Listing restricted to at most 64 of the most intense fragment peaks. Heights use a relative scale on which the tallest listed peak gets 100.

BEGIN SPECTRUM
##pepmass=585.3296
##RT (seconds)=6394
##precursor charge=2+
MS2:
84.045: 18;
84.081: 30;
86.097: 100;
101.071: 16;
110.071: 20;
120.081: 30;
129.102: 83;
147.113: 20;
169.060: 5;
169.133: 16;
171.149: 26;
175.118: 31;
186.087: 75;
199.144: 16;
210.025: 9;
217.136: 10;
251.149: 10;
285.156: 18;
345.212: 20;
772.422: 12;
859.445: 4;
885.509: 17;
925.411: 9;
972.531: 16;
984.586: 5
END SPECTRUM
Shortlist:
* GQVLAQLDPTK, very high
Monoisotopic mass: 1168.6452 Da | Precursor error: -0.5 ppm | Explained intensity: 68% | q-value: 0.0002 | Protein: Membrane fusion protein (MFP) family protein (PP_0803, Q88PP5) | Location: 86-96 | Precursor neutral mass: 1168.645 Da
What each peak is:
Imm-Q-17 84.045
Imm-K-17 84.081
Imm-L/I 86.097
Imm-Q 101.071
y1-18 129.102
y1 147.113
b2-17 169.060
b2 186.087
b3 285.156
y3 345.212
y7 772.422
y8 885.509
y9 984.586

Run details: This sample is of Pseudomonas putida KT2440 origin. Conditions of this sample: strain: PaW85 (KT2440 isogenic); material: whole cells; genotype: rluA deletion; medium: M9 glucose + casamino acids; time: mid-log phase. Protein digestion was performed with trypsin. These spectra were measured on LTQ Orbitrap XL.